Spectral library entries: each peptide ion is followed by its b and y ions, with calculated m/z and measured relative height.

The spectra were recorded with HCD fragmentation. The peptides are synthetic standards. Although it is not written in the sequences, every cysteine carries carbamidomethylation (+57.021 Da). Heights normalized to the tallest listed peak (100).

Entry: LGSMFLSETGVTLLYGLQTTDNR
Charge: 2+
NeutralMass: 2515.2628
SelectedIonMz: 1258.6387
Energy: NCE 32
x = 1067.512, I = 100, ann = y9; x = 904.448, I = 99, ann = y8; x = 1394.727, I = 90, ann = y12; x = 1180.596, I = 70, ann = y10;
x = 289.162, I = 64, ann = y2; x = 1550.817, I = 57, ann = y14; x = 734.343, I = 43, ann = y6; x = 1293.680, I = 39, ann = y11;
x = 1651.865, I = 34, ann = y15; x = 606.284, I = 29, ann = y5; x = 536.254, I = 22, ann = b5; x = 1867.940, I = 22, ann = y17;
x = 1493.796, I = 19, ann = y13; x = 847.427, I = 18, ann = y7; x = 1780.908, I = 14, ann = y16; x = 258.145, I = 13, ann = b3;
x = 505.237, I = 10, ann = y4; x = 175.119, I = 9, ann = y1; x = 404.189, I = 6, ann = y3; x = 966.460, I = 6, ann = b9;
x = 1023.482, I = 6, ann = b10; x = 389.185, I = 5, ann = b4; x = 649.338, I = 5, ann = b6; x = 865.412, I = 5, ann = b8;
x = 171.113, I = 3, ann = b2; x = 1122.550, I = 3, ann = b11
$$$$

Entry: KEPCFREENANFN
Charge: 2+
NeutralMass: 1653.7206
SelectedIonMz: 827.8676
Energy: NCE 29
x = 699.299, I = 100, ann = y11++; x = 1397.590, I = 93, ann = y11; x = 688.307, I = 83, ann = b11++; x = 761.841, I = 76, ann = b12++;
x = 280.129, I = 46, ann = y2; x = 258.145, I = 33, ann = b2; x = 631.285, I = 22, ann = b10++; x = 133.061, I = 19, ann = y1;
x = 1375.606, I = 15, ann = b11; x = 394.172, I = 10, ann = y3; x = 1076.483, I = 10, ann = b8; x = 1140.507, I = 10, ann = y9;
x = 1261.563, I = 10, ann = b10; x = 595.767, I = 8, ann = b9++; x = 818.398, I = 8, ann = b6; x = 1190.526, I = 8, ann = b9;
x = 993.438, I = 7, ann = y8; x = 465.209, I = 6, ann = y4; x = 579.252, I = 6, ann = y5; x = 662.297, I = 6, ann = b5;
x = 763.820, I = 4, ann = y12++; x = 947.440, I = 4, ann = b7; x = 1300.537, I = 4, ann = y10; x = 515.228, I = 3, ann = b4;
x = 1526.633, I = 3, ann = y12
$$$$

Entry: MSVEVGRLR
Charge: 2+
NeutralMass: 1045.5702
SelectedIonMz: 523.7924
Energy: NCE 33
x = 175.119, I = 100, ann = y1; x = 458.272, I = 70, ann = y8++; x = 300.701, I = 62, ann = y5++; x = 219.080, I = 52, ann = b2;
x = 414.756, I = 44, ann = y7++; x = 729.437, I = 42, ann = y6; x = 600.394, I = 33, ann = y5; x = 759.382, I = 32, ann = b7;
x = 501.326, I = 31, ann = y4; x = 447.191, I = 26, ann = b4; x = 915.537, I = 24, ann = y8; x = 872.466, I = 22, ann = b8;
x = 365.222, I = 17, ann = y6++; x = 828.505, I = 17, ann = y7; x = 288.203, I = 16, ann = y2; x = 318.148, I = 14, ann = b3;
x = 444.304, I = 6, ann = y3
$$$$

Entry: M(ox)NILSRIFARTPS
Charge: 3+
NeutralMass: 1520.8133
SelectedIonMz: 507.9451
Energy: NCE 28
x = 574.333, I = 100, ann = y10++; x = 630.875, I = 52, ann = y11++; x = 517.791, I = 44, ann = y9++; x = 687.896, I = 26, ann = y12++;
x = 262.086, I = 15, ann = b2; x = 375.170, I = 13, ann = b3; x = 678.357, I = 9, ann = y6; x = 531.289, I = 8, ann = y5;
x = 203.103, I = 6, ann = y2; x = 474.275, I = 4, ann = y8++; x = 266.148, I = 3, ann = y5++; x = 496.273, I = 3, ann = b8++;
x = 106.050, I = 2, ann = y1; x = 366.197, I = 2, ann = b6++; x = 791.441, I = 2, ann = y7; x = 339.682, I = 1, ann = y6++;
x = 660.366, I = 1, ann = b11++
$$$$

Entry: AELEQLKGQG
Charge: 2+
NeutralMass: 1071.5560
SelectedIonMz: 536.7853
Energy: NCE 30
x = 389.214, I = 100, ann = y4; x = 759.400, I = 72, ann = y7; x = 502.298, I = 70, ann = y5; x = 630.357, I = 46, ann = y6;
x = 314.171, I = 44, ann = b3; x = 201.087, I = 29, ann = b2; x = 684.356, I = 25, ann = b6; x = 261.119, I = 20, ann = y3;
x = 571.272, I = 20, ann = b5; x = 443.214, I = 18, ann = b4; x = 499.269, I = 13, ann = b9++; x = 204.098, I = 9, ann = y2;
x = 315.682, I = 8, ann = y6++; x = 869.473, I = 7, ann = b8
$$$$

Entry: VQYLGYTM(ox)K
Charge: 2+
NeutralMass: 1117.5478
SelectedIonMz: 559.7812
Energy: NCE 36
x = 228.134, I = 100, ann = b2; x = 615.281, I = 48, ann = y5; x = 395.196, I = 34, ann = y3; x = 891.428, I = 30, ann = y7;
x = 294.148, I = 27, ann = y2; x = 728.365, I = 23, ann = y6; x = 391.198, I = 16, ann = b3; x = 558.259, I = 10, ann = y4;
x = 147.113, I = 8, ann = y1; x = 364.686, I = 2, ann = y6++
$$$$